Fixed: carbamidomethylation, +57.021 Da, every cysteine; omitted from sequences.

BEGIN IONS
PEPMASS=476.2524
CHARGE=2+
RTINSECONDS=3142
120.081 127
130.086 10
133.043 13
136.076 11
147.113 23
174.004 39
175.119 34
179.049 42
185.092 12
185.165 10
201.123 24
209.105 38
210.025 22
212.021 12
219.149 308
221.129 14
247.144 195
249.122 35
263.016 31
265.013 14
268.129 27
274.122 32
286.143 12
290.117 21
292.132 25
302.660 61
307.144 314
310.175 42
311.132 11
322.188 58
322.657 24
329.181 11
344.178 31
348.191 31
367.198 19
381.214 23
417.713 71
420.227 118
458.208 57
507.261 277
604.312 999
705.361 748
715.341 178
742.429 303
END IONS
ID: VFTPSICK
Conf.: 0.99
Other candidates: none found
Mods: only the fixed ones
Elemental formula: C43H70N10O12S
Theoretical neutral mass: 950.4895 Da
Explained intensity: 78%
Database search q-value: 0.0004
Source protein: Latent-transforming growth factor beta-binding protein 1 (LTBP1, Q14766)
Protein positions: 355-362
Taxon: Homo sapiens
Fragment annotation:
147.113: y1
307.144: y2
420.227: y3
507.261: y4
604.312: y5
302.660: y5²⁺
705.361: y6
247.144: b2
348.191: b3
130.086: y1-NH3
290.117: y2-NH3
344.178: y6-H2O²⁺
417.713: y7-H2O²⁺
219.149: a2
185.092: internal PS
201.123: internal SI
221.129: internal FT-CO
249.122: internal FT
274.122: internal IC
458.208: internal PSIC
120.081: imm(F)
133.043: imm(C(cam))

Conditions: The material is from Homo sapiens. Digest: trypsin. The spectra were recorded on Q Exactive.